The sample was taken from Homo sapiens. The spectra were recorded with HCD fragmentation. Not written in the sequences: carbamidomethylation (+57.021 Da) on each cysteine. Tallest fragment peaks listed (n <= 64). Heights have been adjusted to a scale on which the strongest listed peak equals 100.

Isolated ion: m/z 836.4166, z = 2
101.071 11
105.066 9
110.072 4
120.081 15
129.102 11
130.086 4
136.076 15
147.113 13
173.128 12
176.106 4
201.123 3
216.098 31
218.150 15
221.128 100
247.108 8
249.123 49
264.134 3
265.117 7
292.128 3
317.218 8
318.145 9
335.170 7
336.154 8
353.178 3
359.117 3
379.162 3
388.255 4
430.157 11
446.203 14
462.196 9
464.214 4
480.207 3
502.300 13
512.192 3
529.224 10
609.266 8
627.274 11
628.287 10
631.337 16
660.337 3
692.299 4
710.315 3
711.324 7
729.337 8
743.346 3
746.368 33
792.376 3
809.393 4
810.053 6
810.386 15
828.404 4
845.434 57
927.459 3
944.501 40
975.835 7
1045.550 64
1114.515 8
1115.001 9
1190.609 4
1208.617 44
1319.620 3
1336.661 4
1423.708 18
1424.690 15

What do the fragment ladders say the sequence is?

The precursor at m/z 836.4166, charge 2+, has a neutral mass of 1670.819 Da.

y series, reading in from the C-terminus, initial value water plus a proton (19.018):
y1 147.113: +128.095 = K
y2 218.150: +71.037 = A
y3 317.218: +99.068 = V
y4 388.255: +71.037 = A
y5 502.300: +114.045 = N
y6 631.337: +129.037 = E
y7 746.368: +115.031 = D
y8 845.434: +99.066 = V
y9 944.501: +99.067 = V
y10 1045.550: +101.049 = T
y11 1208.617: +163.067 = Y
y12 1336.661: +128.044 = Q
y13 1423.708: +87.047 = S
Subtract the last y ion from the whole peptide (MH+): 248.12 = possibly F + T

From the N-terminus, the b series, with one proton (1.007) as its origin:
b2 249.123: +248.116 = possibly F + T
b3 336.154: +87.031 = S
b4 464.214: +128.060 = Q
b5 627.274: +163.060 = Y

These steps get as far as [gap 248.116]SQYTVVDENAVAK, leaving the gaps open.

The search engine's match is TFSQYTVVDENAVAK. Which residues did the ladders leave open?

248.116 Da is TF, whose residues add up to 248.116.
Peptide mass: 1670.815 Da (calculated).

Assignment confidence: high, 99%
Marked peaks: 101.071 [Q immonium], 120.081 [F immonium], 129.102 [y1-H2O], 130.086 [y1-NH3], 136.076 [Y immonium], 147.113 [y1], 201.123 [y2-NH3], 216.098 [int(SQ)], 218.150 [y2], 221.128 [a2], 247.108 [int(YT-H2O)], 249.123 [b2], 264.134 [int(QY-CO)], 265.117 [int(YT)], 292.128 [int(QY)], 317.218 [y3], 318.145 [b3-H2O], 336.154 [b3], 359.117 [int(DEN)], 379.162 [int(SQY)], 388.255 [y4], 430.157 [int(DENA)], 446.203 [b4-H2O], 464.214 [b4], 480.207 [int(SQYT)], 502.300 [y5], 609.266 [b5-H2O], 627.274 [b5], 631.337 [y6], 660.337 [y12-NH3++], 710.315 [b6-H2O], 729.337 [y7-NH3], 746.368 [y7], 809.393 [b7-H2O], 828.404 [y8-NH3], 845.434 [y8], 944.501 [y9], 1045.550 [y10], 1190.609 [y11-H2O], 1208.617 [y11], 1336.661 [y12], 1423.708 [y13]